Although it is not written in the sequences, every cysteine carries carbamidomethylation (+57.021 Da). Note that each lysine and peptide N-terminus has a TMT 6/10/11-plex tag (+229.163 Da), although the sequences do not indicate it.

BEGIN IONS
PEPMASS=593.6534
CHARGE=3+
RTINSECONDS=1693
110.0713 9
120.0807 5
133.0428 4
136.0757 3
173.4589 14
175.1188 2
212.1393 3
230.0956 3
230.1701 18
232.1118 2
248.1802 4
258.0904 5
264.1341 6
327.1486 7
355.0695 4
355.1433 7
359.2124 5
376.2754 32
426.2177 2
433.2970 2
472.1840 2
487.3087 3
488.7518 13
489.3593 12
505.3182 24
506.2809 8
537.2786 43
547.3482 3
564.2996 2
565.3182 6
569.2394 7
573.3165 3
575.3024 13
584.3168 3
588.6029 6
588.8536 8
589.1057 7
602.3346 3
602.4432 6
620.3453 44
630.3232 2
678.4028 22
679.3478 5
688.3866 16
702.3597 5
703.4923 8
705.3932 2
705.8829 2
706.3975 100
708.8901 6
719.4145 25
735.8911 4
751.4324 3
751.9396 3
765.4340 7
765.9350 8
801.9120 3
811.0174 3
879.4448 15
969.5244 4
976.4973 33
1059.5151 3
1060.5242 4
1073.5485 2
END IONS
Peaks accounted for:
y1 +K: 376.2754
y2 +E: 505.3182
y3 +D: 620.3453
y4 +V: 719.4145
y5 +C: 879.4448
y6 +P: 976.4973
y6++: 488.7518
y7 +P: 1073.5485
y7++: 537.2786
b1 +E: 359.2124
b2 +F: 506.2809
b4 +SL: 706.3975
b7 +PPC: 1060.5242
y2-H2O: 487.3087
y3-H2O: 602.3346
y10-NH3++: 702.3597
b3-H2O: 575.3024
b4-H2O: 688.3866
a3: 565.3182
a4: 678.4028
internal PC-CO: 230.0956
internal PC: 258.0904
internal PPC: 355.1433
internal PCVD: 472.1840
internal PPCVD: 569.2394
immonium F: 120.0807
immonium C(cam): 133.0428
whole tag: 230.1701
Best candidate: EFSLPPCVDEK - near certain, 99%
Molecular formula: C74[13C]8H129N15[15N]2O24S
Share of listed intensity explained: 73%
Cleavages seen: 9 of 10
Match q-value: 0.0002
Protein match: Outer dense fiber protein 1 (ODF1, Q14990)
Measured neutral mass: 1777.938 Da
Stretches of unproven order: S3-L4

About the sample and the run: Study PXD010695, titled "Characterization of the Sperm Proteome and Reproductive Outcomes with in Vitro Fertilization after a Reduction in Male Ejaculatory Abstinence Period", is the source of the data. Sample origin: Homo sapiens. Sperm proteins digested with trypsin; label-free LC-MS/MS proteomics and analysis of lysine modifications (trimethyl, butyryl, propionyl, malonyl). Protease for the digest: trypsin. How were the spectra acquired? On Orbitrap Fusion, using HCD.